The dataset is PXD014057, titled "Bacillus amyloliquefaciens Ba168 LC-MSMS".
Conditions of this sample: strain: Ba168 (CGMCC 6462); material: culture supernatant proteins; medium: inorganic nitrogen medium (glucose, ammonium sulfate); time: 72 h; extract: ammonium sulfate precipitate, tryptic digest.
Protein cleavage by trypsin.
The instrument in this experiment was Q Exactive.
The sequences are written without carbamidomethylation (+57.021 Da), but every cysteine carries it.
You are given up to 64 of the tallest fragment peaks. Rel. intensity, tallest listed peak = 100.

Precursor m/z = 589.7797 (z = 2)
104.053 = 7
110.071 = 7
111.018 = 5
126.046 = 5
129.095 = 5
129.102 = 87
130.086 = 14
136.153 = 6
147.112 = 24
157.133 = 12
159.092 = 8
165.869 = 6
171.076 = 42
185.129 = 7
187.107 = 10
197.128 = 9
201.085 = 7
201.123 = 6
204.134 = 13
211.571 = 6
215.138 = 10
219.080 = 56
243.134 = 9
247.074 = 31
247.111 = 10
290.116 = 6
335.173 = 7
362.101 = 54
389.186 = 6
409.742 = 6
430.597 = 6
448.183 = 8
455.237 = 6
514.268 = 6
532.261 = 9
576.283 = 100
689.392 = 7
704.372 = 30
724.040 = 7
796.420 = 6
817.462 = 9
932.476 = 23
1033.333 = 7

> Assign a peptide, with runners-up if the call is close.
DMDIKPGSMGK, high, 99%

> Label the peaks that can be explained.
576.283: y6 | 129.102: y1-H2O | 219.080: a2 | 362.101: b3 | 247.074: b2 | 704.372: y7 | 147.112: y1 | 932.476: y9 | 130.086: y1-NH3 | 204.134: y2 | 187.107: y2-NH3 | 817.462: y8 | 532.261: y10(2+) | 104.053: Imm-M | 335.173: y3

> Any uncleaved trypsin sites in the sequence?
Missed sites: 0.

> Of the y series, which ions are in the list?
y1, y2, y3, y6, y7, y8, y9 and y10.

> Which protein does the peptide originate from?
Acyl--CoA ligase (PV946_04275, A0AAP4DH55), residues 332 to 342.